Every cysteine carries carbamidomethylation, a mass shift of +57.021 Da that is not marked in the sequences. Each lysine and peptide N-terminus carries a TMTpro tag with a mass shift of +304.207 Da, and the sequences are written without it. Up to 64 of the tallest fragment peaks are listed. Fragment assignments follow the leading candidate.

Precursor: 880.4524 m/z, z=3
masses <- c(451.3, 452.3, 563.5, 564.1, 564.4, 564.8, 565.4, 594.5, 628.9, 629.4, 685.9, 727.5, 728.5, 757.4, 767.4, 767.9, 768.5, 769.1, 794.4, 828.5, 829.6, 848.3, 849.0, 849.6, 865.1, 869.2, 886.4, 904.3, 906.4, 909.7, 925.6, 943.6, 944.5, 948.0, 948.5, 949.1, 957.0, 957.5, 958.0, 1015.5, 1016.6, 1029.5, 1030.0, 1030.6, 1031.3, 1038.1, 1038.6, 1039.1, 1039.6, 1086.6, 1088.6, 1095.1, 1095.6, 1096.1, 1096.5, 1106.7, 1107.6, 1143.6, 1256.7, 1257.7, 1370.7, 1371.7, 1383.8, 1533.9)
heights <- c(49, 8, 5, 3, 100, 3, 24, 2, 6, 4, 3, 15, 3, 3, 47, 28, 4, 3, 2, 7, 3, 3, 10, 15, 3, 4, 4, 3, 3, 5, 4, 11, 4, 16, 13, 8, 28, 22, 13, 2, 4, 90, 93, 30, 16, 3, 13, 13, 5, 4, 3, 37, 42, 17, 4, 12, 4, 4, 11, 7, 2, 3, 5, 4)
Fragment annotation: 451.3 y1+; 452.3 y1+ 13C; 564.4 y2+; 594.5 b3+; 628.9 b8++; 685.9 b9++; 727.5 y3+; 728.5 y3+ 13C; 757.4 b4+; 767.4 b10++; 828.5 y4+; 829.6 y4+ 13C; 849.0 b11++; 886.4 b5+; 906.4 b12++; 925.6 y5-H2O+; 943.6 y5+; 944.5 y5+ 13C; 948.0 b13-H2O++; 957.0 b13++; 1015.5 b6+; 1029.5 b14-H2O++; 1038.6 b14++; 1095.1 b15++; 1106.7 y6+; 1107.6 y6+ 13C; 1143.6 b7+; 1256.7 b8+; 1257.7 b8+ 13C; 1370.7 b9+; 1383.8 y8+; 1533.9 b10+
Candidate sequences:
#1 AAFYEEQINYYDTYIK | 0.99
Mods: only the fixed ones; Molecular formula: C112[13C]14H181N21[15N]4O36; Calculated mass: 2638.3452 Da; Mass error: -3.7 ppm; Cleavages seen: 13 of 15; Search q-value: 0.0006; Neutral mass: 2638.335 Da; Residues whose order the peaks leave open: A1-F3

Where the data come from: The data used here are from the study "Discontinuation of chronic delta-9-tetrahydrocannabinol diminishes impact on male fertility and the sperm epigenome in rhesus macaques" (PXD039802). Organism(s): Macaca mulatta. Experimental condition: run type: fraction series; material: seminal fluid; mixed conditions: pre-THC, moderate THC, heavy THC and post-discontinuation samples plus pooled reference. The protease here was trypsin. MS used: Orbitrap Fusion. MS2 resolution: low (0.5 m/z tolerance).